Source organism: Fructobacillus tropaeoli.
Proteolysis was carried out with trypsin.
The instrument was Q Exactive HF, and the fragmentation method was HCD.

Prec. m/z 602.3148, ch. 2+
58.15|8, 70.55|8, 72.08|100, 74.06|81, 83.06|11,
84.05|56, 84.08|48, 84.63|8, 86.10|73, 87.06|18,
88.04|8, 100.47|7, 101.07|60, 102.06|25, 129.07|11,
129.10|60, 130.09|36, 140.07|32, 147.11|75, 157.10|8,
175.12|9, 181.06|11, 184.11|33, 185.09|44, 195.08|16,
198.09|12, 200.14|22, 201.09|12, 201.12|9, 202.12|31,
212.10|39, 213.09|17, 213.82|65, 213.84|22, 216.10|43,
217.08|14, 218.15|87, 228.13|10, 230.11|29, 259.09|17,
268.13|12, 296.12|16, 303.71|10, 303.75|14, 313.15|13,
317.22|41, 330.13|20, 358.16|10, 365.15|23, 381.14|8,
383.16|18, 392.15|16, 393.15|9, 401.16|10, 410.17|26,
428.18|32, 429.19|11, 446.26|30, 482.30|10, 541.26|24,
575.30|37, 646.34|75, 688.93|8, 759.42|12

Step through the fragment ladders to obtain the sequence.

The precursor has m/z 602.3148 and charge 2+, which gives a neutral mass of 1202.615 Da.

Start at 19.018 (water plus a proton) and follow the y series from the C-terminus:
y1 147.11: +128.09 = K
y2 218.15: +71.04 = A
y3 317.22: +99.07 = V
y4 446.26: +129.04 = E
y5 575.30: +129.04 = E
y6 646.34: +71.04 = A
y7 759.42: +113.08 = L/I
Subtracting the last y ion from MH+: 444.20 = a gap that this step does not resolve

Partial sequence: <gap 444.20>LAEEVAK. Leu and Ile weigh the same, so both are written L.

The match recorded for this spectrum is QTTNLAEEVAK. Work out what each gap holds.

444.20 Da is QTTN, whose residues add up to 444.197.
The whole peptide comes to 1202.614 Da, against 1202.615 measured.

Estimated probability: 0.99
Labelled peaks: 72.08 is Imm-V | 218.15 is y_2 | 74.06 is Imm-T | 147.11 is y_1 | 646.34 is y_6 | 86.10 is Imm-L/I | 129.10 is y_1-H2O | 101.07 is a_1 | 84.05 is Imm-E-H2O | 84.08 is Imm-K-NH3 | 216.10 is int(TN) | 317.22 is y_3 | 212.10 is b_2-H2O | 575.30 is y_5 | 130.09 is y_1-NH3 | 428.18 is b_4-NH3 | 202.12 is a_2 | 446.26 is y_4 | 230.11 is b_2 | 102.06 is Imm-E | 541.26 is b_5-NH3 | 200.14 is y_2-H2O | 330.13 is int(AEE) | 87.06 is Imm-N | 213.09 is b_2-NH3 | 259.09 is int(EE) | 313.15 is b_3-H2O | 201.09 is int(AE) | 759.42 is y_7 | 198.09 is int(TN-H2O) | 358.16 is int(EEV) | 228.13 is int(NL) | 201.12 is y_2-NH3